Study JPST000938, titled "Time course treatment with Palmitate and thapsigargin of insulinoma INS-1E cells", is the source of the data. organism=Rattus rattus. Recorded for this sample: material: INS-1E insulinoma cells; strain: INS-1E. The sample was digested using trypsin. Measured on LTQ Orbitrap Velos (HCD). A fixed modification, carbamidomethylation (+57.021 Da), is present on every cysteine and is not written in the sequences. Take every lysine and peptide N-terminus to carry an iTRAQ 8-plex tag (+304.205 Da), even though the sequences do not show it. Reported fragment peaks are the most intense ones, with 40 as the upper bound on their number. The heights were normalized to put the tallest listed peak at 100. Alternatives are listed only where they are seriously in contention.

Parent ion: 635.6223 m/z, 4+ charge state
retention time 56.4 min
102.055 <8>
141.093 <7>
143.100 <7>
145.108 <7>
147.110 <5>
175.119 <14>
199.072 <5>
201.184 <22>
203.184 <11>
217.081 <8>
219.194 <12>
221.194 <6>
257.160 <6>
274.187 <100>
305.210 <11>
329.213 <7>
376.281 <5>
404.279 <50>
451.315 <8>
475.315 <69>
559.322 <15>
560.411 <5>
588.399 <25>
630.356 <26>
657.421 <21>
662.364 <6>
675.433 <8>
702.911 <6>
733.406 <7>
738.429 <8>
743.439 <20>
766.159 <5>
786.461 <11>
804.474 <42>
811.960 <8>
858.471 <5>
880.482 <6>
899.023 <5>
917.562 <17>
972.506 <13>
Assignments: y1 +R at 175.119, y2 +V at 274.187, y5 +AVD at 559.322, y6 +A at 630.356, y7 +L at 743.439, y8 +D at 858.471, y9 +N at 972.506, y10²⁺ +K at 702.911, y11²⁺ +A at 738.429, y12²⁺ +F at 811.960, b1 +V at 404.279, b2 +A at 475.315, b3 +I at 588.399, b4 +S at 675.433, b5 +E at 804.474, b6 +L at 917.562, b11²⁺ at 899.023, y2-NH3 at 257.160, b4-H2O at 657.421, b5-H2O at 786.461, a1 at 376.281, a3 at 560.411, int. SE-H2O at 199.072, int. SE at 217.081, int. AKND at 733.406, Imm-E at 102.055, whole tag at 305.210
Interpretation: VAISELFAKNDLAAVDVR, 99%
PTMs: only the fixed ones | Error: -1.2 ppm | Share of listed intensity explained: 82% | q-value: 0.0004 | Protein: Nucleolin (Ncl, P13383) | Precursor neutral mass: 2538.460 Da | Order not shown by the fragments: A14-D16